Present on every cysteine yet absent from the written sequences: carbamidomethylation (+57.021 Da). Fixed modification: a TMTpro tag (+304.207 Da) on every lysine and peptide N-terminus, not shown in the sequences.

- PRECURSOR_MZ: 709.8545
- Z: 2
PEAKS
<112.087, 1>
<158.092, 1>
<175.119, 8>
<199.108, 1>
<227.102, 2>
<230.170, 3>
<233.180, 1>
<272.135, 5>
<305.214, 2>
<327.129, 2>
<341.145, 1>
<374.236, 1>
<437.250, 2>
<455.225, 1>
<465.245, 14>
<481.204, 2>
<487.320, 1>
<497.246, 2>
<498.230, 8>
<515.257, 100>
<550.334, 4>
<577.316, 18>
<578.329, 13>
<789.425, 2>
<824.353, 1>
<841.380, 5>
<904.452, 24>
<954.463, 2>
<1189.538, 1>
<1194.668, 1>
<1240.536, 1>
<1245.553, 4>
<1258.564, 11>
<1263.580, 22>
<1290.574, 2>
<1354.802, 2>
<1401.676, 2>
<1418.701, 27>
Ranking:
  CLPNDPENR (prob. 99%)
Monoisotopic mass: 1417.6945 Da; Bonds covered: 5 of 8; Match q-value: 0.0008; Source protein: Alpha-1-syntrophin (SNTA1, A0A9F2WJG2); Location: 211-219; Order not shown by the fragments: P3-N4, P6-N8
What each peak is:
* 175.119 = y1
* 515.257 = y4
* 841.380 = y7
* 954.463 = y8
* 465.245 = b1
* 578.329 = b2
* 789.425 = b4
* 904.452 = b5
* 158.092 = y1-NH3
* 272.135 = y2-NH3
* 497.246 = y4-H2O
* 498.230 = y4-NH3
* 824.353 = y7-NH3
* 437.250 = a1
* 550.334 = a2
* 1418.701 = precursor
* 199.108 = internal PE-CO
* 227.102 = internal PE
* 327.129 = internal PND
* 341.145 = internal PEN
* 112.087 = imm(R-NH3)
* 305.214 = intact tag

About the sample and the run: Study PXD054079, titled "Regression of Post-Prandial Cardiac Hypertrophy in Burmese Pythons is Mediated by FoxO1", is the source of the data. Species of origin: Python bivittatus. Recorded for this sample: material: heart ventricle tissue; mixed: pooled feeding timepoints (TMT multiplex). Cleaved with trypsin. Recorded on Q Exactive HF-X. The software merged each recognised isotope cluster into one peak at charge 1.